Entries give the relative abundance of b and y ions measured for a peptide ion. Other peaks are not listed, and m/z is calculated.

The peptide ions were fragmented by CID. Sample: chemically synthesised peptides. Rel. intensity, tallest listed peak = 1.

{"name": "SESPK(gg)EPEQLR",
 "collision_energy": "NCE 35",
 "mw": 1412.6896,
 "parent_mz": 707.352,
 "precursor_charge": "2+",
 "mz": [288.20,416.26,507.27,555.80,599.31,642.36,643.30,771.40,772.35,1013.54,1110.59,1197.62,1239.59],
 "rel_int": [0.01,0.02,0.05,1.00,0.61,0.27,0.08,0.11,0.11,0.02,0.04,0.01,0.01],
 "ion": ["y2","y3","y7 2+","y8 2+","y9 2+","y5","b5","y6","b6","y7","y8","y9","b10"]}

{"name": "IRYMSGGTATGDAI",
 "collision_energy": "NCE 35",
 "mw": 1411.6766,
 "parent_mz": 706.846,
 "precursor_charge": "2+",
 "mz": [270.19,318.17,375.19,433.26,469.23,476.24,519.76,547.27,548.27,564.30,605.78,641.30,648.32,650.30,651.33,762.36,765.37,849.39,866.42,937.46,980.44,1038.50,1095.53,1143.50,1210.55,1281.59],
 "rel_int": [0.06,0.01,0.05,0.05,0.02,0.17,0.06,0.14,0.07,0.24,0.50,1.00,0.08,0.18,0.17,0.10,0.06,0.17,0.16,0.45,0.03,0.30,0.05,0.10,0.10,0.05],
 "ion": ["b2","y3","y4","b3","b9 2+","y5","b10 2+","y6","b11 2+","b4","b12 2+","b13 2+","y7","y13 2+","b5","y9","b7","y10","b8","b9","y11","b10","b11","y12","b12","b13"]}

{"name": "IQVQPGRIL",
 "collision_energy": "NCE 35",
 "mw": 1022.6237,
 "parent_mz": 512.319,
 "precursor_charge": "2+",
 "mz": [242.15,245.19,341.22,342.21,390.23,391.75,446.77,455.78,458.31,469.28,555.36,566.33,623.35,683.42,779.45,782.49,892.54],
 "rel_int": [0.64,0.04,0.32,0.04,0.06,0.04,0.42,0.15,0.03,0.44,1.00,0.01,0.01,0.45,0.07,0.86,0.04],
 "ion": ["b2","y2","b3","y6 2+","b7 2+","y7 2+","b8 2+","y8 2+","y4","b4","y5","b5","b6","y6","b7","y7","b8"]}

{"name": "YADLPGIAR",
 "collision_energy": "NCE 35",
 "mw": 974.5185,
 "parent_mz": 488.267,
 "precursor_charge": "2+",
 "mz": [175.12,235.11,246.16,350.13,416.26,463.22,513.31,560.27,626.40,730.38,741.43,812.46],
 "rel_int": [0.01,0.17,0.05,0.21,0.04,0.43,1.00,0.02,0.09,0.03,0.50,0.04],
 "ion": ["y1","b2","y2","b3","y4","b4","y5","b5","y6","b7","y7","y8"]}

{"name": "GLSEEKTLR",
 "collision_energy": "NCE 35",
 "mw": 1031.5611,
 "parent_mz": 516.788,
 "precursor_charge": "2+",
 "mz": [171.11,175.12,258.14,259.18,288.20,323.70,387.19,388.22,389.25,431.74,488.28,644.33,646.39,745.37,775.43,858.46,862.46],
 "rel_int": [0.05,0.05,0.05,0.01,0.06,0.05,0.02,0.03,0.19,1.00,0.12,0.02,0.27,0.03,0.14,0.04,0.31],
 "ion": ["b2","y1","b3","y4 2+","y2","y5 2+","b4","y6 2+","y3","y7 2+","y8 2+","b6","y5","b7","y6","b8","y7"]}

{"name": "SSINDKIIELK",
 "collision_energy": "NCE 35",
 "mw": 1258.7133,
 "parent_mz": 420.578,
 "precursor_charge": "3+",
 "mz": [147.11,175.07,195.12,251.67,260.20,288.16,308.21,323.16,372.25,379.71,389.24,402.20,429.77,436.25,486.79,500.77,502.32,517.23,543.33,557.31,586.85,615.41,645.32,758.40],
 "rel_int": [0.08,0.13,0.01,0.17,0.14,0.03,0.12,0.08,0.04,0.36,0.32,0.16,0.04,0.10,0.26,0.06,1.00,0.03,0.92,0.03,0.07,0.13,0.10,0.14],
 "ion": ["y1","b2","y3 2+","y4 2+","y2","b3","y5 2+","b6 2+","y6 2+","b7 2+","y3","b4","y7 2+","b8 2+","y8 2+","b9 2+","y4","b5","y9 2+","b10 2+","y10 2+","y5","b6","b7"]}